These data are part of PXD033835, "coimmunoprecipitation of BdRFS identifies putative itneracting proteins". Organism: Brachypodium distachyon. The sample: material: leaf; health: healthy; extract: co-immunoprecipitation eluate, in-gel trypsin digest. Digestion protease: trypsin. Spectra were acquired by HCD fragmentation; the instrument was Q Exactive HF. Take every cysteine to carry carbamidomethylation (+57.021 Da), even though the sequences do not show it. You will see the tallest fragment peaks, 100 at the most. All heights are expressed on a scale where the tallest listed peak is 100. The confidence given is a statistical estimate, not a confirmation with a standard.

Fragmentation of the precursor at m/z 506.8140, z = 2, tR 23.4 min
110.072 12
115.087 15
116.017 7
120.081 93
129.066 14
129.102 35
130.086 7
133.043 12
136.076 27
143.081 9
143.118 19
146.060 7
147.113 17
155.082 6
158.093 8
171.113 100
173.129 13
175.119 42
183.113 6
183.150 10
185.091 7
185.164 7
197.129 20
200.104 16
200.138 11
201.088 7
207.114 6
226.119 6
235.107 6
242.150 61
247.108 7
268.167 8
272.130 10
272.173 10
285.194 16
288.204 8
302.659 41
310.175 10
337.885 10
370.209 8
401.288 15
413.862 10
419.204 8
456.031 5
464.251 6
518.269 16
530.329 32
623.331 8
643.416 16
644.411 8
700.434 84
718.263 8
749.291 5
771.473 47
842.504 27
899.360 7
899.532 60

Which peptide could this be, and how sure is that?
LGAAGLELLR
Certainty: high

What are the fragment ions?
175.12: y1 +R
288.20: y2 +L
401.29: y3 +L
530.33: y4 +E
643.42: y5 +L
700.43: y6 +G
771.47: y7 +A
842.50: y8 +A
899.53: y9 +G
171.11: b2 +LG
242.15: b3 +A
370.21: b5 +AG
158.09: y1-NH3
143.12: a2
115.09: AA-CO internal
129.07: GA internal
143.08: AA internal
200.10: GAA internal